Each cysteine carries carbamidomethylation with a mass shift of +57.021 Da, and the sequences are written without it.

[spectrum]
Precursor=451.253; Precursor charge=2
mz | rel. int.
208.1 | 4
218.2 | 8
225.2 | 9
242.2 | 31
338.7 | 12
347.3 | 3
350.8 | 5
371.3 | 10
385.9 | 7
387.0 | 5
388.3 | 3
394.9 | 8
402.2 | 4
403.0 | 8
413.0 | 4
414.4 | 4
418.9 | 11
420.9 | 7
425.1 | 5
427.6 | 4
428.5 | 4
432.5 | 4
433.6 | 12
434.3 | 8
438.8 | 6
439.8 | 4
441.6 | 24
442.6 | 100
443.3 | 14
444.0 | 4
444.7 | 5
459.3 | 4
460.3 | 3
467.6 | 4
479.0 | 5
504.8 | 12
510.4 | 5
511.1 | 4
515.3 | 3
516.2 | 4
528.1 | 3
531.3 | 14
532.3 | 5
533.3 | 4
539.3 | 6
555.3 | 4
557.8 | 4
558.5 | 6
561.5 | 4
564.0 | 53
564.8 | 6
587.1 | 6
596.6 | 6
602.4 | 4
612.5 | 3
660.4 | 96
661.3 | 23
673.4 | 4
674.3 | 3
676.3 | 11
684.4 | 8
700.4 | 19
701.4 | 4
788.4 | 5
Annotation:
y2+	218.2
y3+	347.3
y5+	531.3
y6+	660.4
y7+	788.4
b2+	242.2
b3+	371.3
b5+	555.3
b6+	684.4
b2-NH3+	225.2
parent-H2O++	442.6
y5+ M+1	532.3
y6+ M+1	661.3
Interpretation: LQEALEAK 99%
Elemental formula: C39H68N10O14; Backbone bonds with an ion: 5 of 7; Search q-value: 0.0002

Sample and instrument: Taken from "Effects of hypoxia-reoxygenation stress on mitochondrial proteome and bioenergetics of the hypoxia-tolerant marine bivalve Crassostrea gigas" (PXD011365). The sample was sourced from Magallana gigas. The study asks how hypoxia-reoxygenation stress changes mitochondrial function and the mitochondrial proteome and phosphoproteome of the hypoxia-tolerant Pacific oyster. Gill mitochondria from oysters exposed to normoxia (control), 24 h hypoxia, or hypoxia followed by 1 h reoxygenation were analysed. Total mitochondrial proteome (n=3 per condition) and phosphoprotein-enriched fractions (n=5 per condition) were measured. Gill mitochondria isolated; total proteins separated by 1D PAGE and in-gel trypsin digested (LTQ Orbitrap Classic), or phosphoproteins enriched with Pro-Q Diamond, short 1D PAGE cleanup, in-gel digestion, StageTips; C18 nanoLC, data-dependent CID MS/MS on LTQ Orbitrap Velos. Recorded for this sample: material: gill mitochondria; extract: phosphoprotein-enriched mitochondrial proteins. Protein digestion was performed with trypsin. The fragment scans are low resolution (about ±0.5 m/z).